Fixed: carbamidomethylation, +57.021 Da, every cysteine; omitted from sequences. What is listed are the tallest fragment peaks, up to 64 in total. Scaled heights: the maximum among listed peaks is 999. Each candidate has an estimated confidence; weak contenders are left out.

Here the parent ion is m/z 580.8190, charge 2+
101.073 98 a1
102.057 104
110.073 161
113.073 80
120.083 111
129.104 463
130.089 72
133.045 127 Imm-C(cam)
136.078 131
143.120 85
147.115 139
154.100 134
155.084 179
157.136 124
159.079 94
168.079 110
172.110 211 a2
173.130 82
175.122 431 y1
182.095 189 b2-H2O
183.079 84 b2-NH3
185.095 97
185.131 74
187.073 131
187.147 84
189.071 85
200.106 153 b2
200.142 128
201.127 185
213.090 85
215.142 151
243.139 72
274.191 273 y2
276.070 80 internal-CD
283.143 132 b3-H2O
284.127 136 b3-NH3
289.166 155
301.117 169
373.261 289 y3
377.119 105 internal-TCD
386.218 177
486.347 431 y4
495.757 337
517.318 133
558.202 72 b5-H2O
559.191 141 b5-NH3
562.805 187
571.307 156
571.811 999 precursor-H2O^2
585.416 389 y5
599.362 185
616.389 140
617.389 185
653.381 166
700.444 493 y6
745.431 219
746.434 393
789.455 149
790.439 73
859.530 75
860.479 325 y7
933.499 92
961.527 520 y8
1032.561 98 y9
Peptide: QATCDVLVVR
Posterior probability: 99%
Mods: only the fixed ones; Calculated mass: 1159.6019 Da; Precursor mass error: +18.5 ppm; Backbone bonds with an ion: 9 of 9; Residues the ladder does not order: none
Likely also present: GENIEVTGAIR (2+, m/z 579.82): 187.073 b2 | 301.117 b3 | 517.318 y5 | 616.389 y6 | 745.431 y7

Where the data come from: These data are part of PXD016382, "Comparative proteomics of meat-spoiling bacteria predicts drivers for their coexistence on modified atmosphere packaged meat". Sample details: material: bacterial cells; medium: meat simulation medium; time: exponential growth phase. The enzyme used for digestion was trypsin. Acquisition: HCD on Q Exactive HF-X.